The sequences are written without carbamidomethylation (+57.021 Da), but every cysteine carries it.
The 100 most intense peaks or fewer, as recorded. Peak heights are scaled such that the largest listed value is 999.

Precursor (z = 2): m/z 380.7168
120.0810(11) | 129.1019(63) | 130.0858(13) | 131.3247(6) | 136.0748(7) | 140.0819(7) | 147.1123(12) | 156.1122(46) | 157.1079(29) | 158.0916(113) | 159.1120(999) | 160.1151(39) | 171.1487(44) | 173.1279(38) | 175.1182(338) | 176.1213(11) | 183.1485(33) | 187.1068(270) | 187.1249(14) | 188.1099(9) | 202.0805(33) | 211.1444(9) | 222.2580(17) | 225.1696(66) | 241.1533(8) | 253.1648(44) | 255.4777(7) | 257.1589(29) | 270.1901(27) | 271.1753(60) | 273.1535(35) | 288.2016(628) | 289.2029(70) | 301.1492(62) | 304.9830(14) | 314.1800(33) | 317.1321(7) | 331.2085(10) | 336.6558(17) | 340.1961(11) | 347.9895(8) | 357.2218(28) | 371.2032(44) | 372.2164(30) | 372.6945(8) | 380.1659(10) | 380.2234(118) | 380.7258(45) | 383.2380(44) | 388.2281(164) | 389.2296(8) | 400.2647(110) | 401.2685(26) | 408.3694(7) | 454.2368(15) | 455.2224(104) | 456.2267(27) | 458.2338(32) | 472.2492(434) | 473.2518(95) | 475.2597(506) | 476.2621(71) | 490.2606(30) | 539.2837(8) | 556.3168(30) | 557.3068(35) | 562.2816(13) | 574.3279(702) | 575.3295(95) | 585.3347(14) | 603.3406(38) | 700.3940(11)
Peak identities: 175.12 = y_1 +R, 331.21 = y_3 +GV, 388.23 = y_4 +G, 475.26 = y_5 +S, 574.33 = y_6 +V, 187.11 = b_2 +SV, 157.11 = y_1-H2O, 158.09 = y_1-NH3, 257.16 = y_2-NH3, 314.18 = y_3-NH3, 371.20 = y_4-NH3, 458.23 = y_5-NH3, 556.32 = y_6-H2O, 557.31 = y_6-NH3, 159.11 = a_2, 202.08 = int. SGG, 301.15 = int. VSGG, 160.12 = a_2 iso1, 176.12 = y_1 iso1, 188.11 = b_2 iso1, 389.23 = y_4 iso1, 476.26 = y_5 iso1, 575.33 = y_6 iso1
Possible identities:
1. SVVSGGVR (prob. 99%)
Formula: C31H57N11O11
Calculated monoisotopic mass: 759.4239 Da
Precursor error: -6.4 ppm
Bonds covered: 5 of 7
From protein: Nucleolar protein 11 (Nol11, Q8BJW5)
Protein positions: 253-260
Order not fixed by the main ion series: S1-V2, G6-V7

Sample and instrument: Biological source: Mus musculus. Digestion protease: trypsin. The mass spectrometer used was Q Exactive HF, with HCD as the fragmentation method.